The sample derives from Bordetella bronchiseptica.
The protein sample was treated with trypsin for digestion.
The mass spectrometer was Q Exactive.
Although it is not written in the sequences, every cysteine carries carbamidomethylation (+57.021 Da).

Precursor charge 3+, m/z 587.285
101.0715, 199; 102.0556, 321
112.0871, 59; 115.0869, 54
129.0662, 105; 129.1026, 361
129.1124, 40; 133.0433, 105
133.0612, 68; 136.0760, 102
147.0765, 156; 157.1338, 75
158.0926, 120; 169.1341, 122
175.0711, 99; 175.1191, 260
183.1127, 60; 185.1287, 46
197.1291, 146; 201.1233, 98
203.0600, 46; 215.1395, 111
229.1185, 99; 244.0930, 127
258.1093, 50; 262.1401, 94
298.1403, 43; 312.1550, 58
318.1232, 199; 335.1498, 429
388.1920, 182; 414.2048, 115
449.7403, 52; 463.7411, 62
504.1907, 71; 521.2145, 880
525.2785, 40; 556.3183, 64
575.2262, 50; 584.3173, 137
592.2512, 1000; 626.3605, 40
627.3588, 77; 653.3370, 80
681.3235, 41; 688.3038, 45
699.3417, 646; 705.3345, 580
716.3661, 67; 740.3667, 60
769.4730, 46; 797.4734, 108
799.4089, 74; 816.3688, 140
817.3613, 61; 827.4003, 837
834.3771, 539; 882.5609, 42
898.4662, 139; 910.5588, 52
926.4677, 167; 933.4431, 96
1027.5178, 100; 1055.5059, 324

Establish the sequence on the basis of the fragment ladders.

The precursor ion at m/z 587.285 carries charge 3+, so its neutral mass is 1758.833 Da.

The y ladder begins at 19.018 (water plus a proton) and is read from the C-terminus:
y1 175.1191: +156.1013 = R
y2 335.1498: +160.0307 = C(+57.02)
y 521.2145: +186.0647 = a gap (could be W, or A + D, or E + G, in either order)
y 592.2512: +71.0367 = A
y 705.3345: +113.0833 = L/I
y 834.3771: +129.0426 = E
y 933.4431: +99.0660 = V
Step from the last y ion to MH+: 826.40 = a gap (residues unknown)

b series, N-terminal residue first, counted from a proton (1.007):
b2 175.0711: +174.0638 = a mass that would fit S + S
b4 388.1920: +213.1209 = a gap (could be G + R, or N + V, in either order)
b6 584.3173: +196.1253 = a gap (could be P + V, in either order)
b7 699.3417: +115.0244 = D
b8 827.4003: +128.0586 = Q
b9 926.4677: +99.0674 = V
b10 1055.5059: +129.0382 = E

Result: [gap 174.0638][gap 213.1209][gap 196.1253]DQVELA[gap 186.0647]CR, incomplete where a mass is shown. Any L could be I.

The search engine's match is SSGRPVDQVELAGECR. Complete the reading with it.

174.0638 Da is SS, whose residues add up to 174.064.
213.1209 Da is GR, whose residues add up to 213.123.
196.1253 Da is PV, whose residues add up to 196.121.
186.0647 Da is GE, whose residues add up to 186.064.
Peptide mass: 1758.832 Da (calculated).

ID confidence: near certain
Assigned peaks:
101.07 → imm(Q)
102.06 → imm(E)
112.09 → imm(R-NH3)
129.07 → AG internal
129.11 → imm(R)
133.04 → imm(C(cam))
147.08 → a2
157.13 → LA-CO internal
158.09 → y1-NH3
169.13 → PV-CO internal
175.07 → b2
175.12 → y1
185.13 → LA internal
197.13 → PV internal
201.12 → VE-CO internal
229.12 → VE internal
244.09 → DQ internal
258.11 → AGE internal
312.16 → PVD internal
318.12 → y2-NH3
335.15 → y2
388.19 → b4
414.20 → b8²⁺
463.74 → b9²⁺
504.19 → y4-NH3
521.21 → y4
556.32 → a6
575.23 → y5-NH3
584.32 → b6
592.25 → y5
688.30 → y6-NH3
699.34 → b7
705.33 → y6
799.41 → a8
816.37 → y7-H2O
827.40 → b8
834.38 → y7
926.47 → b9
933.44 → y8
1027.52 → a10
1055.51 → b10